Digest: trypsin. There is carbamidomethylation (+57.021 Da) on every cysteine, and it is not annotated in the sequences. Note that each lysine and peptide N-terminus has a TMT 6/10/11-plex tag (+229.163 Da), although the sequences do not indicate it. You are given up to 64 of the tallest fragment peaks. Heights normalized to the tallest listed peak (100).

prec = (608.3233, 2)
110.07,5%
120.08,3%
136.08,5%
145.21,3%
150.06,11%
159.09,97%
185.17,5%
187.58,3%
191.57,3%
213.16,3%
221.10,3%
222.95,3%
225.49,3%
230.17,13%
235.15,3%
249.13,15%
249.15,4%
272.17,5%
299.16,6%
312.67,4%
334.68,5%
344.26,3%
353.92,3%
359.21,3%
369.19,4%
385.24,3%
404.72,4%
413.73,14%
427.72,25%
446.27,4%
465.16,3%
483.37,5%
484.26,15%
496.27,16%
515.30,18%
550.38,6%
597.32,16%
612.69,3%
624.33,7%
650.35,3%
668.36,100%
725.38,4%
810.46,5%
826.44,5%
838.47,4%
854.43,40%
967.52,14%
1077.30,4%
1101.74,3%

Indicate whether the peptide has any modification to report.
The answer is no.

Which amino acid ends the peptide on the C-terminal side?
Methionine [M].

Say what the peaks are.
y1 +M = 150.06, y2 +V = 249.13, b1 +E = 359.21, b2 +H = 496.27, b3 +T = 597.32, b4 +A = 668.36, b4 2+ = 334.68, b5 +W = 854.43, b5 2+ = 427.72, b6 +L = 967.52, b6 2+ = 484.26, b4-H2O = 650.35, a5 = 826.44, internal LV-CO = 185.17, internal LV = 213.16, imm. H = 110.07, imm. W = 159.09, whole tag = 230.17

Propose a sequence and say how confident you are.
- EHTAWLVM - near certain

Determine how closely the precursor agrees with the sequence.
The expected m/z is 608.3233, making the error 0.0 ppm.

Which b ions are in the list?
b1, b2, b3, b4, b5 and b6.